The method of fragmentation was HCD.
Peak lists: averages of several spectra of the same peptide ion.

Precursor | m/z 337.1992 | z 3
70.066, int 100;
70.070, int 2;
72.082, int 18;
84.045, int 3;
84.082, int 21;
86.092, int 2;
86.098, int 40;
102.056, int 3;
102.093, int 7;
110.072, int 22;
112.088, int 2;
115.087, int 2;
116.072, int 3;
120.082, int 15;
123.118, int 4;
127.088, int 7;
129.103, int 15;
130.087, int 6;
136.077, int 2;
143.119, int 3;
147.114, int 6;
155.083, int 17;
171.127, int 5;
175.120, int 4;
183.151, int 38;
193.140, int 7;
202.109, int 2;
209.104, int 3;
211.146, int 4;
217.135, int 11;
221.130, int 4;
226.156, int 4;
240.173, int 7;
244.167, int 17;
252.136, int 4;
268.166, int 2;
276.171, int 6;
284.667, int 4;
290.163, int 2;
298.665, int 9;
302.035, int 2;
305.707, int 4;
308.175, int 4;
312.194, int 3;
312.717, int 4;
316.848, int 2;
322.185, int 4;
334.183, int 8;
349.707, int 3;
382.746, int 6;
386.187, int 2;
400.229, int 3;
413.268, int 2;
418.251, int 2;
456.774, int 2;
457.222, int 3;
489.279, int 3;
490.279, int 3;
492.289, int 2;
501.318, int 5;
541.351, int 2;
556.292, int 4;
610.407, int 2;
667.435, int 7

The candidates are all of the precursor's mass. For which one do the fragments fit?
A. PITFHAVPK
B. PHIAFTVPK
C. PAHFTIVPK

Pick A, PITFHAVPK.

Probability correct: 99%
Ion assignments: y1 at 147.11; y2 at 244.17; y5++ at 276.17; y6++ at 349.71; y7++ at 400.23; y8++ at 456.77; b2 at 211.15; b3 at 312.19; b5++ at 298.67; b6++ at 334.18; y1-H2O at 129.10; y1-NH3 at 130.09; y2-H2O at 226.16; a2 at 183.15; HA internal at 209.10; AVP internal at 268.17; HAV internal at 308.18; TFH internal at 386.19; TFHA internal at 457.22; P immonium at 70.07; V immonium at 72.08; K-NH3 immonium at 84.08; L/I immonium at 86.10; H immonium at 110.07; F immonium at 120.08